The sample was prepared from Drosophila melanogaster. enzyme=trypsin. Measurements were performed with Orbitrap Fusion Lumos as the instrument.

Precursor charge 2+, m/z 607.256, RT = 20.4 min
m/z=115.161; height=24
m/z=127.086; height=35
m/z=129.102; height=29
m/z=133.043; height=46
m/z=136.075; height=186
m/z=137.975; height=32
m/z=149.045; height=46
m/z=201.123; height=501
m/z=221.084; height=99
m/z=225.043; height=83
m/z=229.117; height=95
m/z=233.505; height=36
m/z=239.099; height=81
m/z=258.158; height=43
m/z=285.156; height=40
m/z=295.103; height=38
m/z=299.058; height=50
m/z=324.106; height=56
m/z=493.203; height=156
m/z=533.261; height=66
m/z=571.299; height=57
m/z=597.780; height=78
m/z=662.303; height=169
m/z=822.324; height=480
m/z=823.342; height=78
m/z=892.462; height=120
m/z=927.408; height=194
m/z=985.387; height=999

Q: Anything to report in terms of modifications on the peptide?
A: Yes (carbamidomethylation on C4).

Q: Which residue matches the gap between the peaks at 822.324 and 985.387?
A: Between the peaks lies a gap of 163.063, matching tyrosine (Y), for which the residue mass is 163.063.

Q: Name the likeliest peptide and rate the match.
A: DIYC[Carbamidomethyl]EEQEK
Certainty: 98%

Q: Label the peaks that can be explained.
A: 129.102 y1-H2O; 133.043 immonium C(cam); 136.075 immonium Y; 201.123 a2; 229.117 b2; 493.203 y7^2+; 533.261 y4; 662.303 y5; 822.324 y6; 985.387 y7

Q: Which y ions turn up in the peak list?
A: y4, y5, y6 and y7.

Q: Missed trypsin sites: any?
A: The peptide contains none.